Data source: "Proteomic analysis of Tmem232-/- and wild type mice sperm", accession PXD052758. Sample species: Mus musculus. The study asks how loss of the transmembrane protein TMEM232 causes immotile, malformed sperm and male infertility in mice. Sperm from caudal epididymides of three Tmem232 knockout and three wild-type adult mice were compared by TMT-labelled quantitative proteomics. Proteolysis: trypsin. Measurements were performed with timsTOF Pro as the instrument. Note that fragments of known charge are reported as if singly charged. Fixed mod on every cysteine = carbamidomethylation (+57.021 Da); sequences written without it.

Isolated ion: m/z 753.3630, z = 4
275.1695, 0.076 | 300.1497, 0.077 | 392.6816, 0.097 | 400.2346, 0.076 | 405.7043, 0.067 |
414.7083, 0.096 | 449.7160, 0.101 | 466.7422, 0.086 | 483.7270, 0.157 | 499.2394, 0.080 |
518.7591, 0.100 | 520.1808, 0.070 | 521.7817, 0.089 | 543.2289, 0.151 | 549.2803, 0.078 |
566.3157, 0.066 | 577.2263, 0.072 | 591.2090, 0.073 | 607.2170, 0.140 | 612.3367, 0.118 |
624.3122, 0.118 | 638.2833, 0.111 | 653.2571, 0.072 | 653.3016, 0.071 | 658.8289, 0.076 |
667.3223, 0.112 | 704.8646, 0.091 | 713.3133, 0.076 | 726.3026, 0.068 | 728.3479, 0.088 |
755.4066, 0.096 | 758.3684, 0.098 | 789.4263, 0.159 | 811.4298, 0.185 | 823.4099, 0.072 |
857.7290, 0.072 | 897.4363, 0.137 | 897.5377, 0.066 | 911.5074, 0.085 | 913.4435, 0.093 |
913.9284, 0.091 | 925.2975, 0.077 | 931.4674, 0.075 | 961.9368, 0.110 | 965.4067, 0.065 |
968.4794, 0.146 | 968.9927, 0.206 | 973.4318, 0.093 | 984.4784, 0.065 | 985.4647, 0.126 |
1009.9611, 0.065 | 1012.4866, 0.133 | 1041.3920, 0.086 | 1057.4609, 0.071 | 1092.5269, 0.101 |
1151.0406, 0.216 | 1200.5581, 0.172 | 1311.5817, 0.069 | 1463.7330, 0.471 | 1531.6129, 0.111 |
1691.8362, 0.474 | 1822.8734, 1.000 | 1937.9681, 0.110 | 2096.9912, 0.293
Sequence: IQAIDATDSCIMDIGLDHMVGLEHVEK (prob. 0.90)
Modified residues: only the fixed ones; Matched intensity: 34%; Bonds covered: 8 of 26; Protein: ATP synthase subunit s, mitochondrial (Dmac2l, Q9CRA7); Observed mass: 3009.423 Da
Peaks accounted for:
  811.43 y7
  1463.73 y13
  1691.84 y15
  1822.87 y16
  968.48 y17(2+)
  728.35 y19(3+)
  612.34 b6
  985.46 b18(2+)
  897.44 b9-H2O
  1057.46 b10-H2O